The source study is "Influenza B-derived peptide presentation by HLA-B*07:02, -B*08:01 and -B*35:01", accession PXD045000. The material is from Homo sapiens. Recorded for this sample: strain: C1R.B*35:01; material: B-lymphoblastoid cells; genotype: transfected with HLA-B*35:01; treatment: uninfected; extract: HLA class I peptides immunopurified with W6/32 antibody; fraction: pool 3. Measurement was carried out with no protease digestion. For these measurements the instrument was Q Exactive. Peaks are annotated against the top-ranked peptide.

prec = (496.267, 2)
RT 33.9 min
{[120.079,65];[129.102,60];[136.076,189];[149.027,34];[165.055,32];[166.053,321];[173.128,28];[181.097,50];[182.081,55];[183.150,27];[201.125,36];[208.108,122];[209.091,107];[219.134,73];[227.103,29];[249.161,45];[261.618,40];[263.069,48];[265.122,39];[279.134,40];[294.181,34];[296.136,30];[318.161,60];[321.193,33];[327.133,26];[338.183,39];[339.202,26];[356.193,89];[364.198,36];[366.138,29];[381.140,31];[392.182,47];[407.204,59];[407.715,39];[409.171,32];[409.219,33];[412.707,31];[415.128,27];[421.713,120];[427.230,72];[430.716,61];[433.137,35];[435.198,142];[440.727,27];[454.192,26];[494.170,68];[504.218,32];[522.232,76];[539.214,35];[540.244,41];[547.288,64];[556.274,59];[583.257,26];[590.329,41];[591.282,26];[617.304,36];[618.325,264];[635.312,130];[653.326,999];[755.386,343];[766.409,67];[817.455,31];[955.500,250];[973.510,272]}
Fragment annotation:
219.134: y(2) +SL
356.193: y(3) +H
427.230: y(4) +A
556.274: y(5) +E
653.326: y(6) +P
766.409: y(7) +I
339.202: b(3) +QPI
430.716: b(8)^2
201.125: y(2)-H2O
338.183: y(3)-H2O
409.219: y(4)-H2O
635.312: y(6)-H2O
318.161: y(6)-H2O^2
208.108: b(2)-H2O
209.091: b(2)-NH3
321.193: b(3)-H2O
547.288: b(5)-H2O
618.325: b(6)-H2O
755.386: b(7)-H2O
421.713: b(8)-H2O^2
227.103: internal PE
296.136: internal AHS
435.198: internal PEAH
522.232: internal PEAHS
Proposed sequence: QPIPEAHSL [99%]
PTMs: none
Explained intensity: 56%
Bond coverage: 7 of 8
Source protein: Mediator of RNA polymerase II transcription subunit 13-like (MED13L, Q71F56)
Protein positions: 1101-1109
Protein's organism: Homo sapiens
Precursor neutral mass: 990.519 Da
Stretches of unproven order: Q1-P2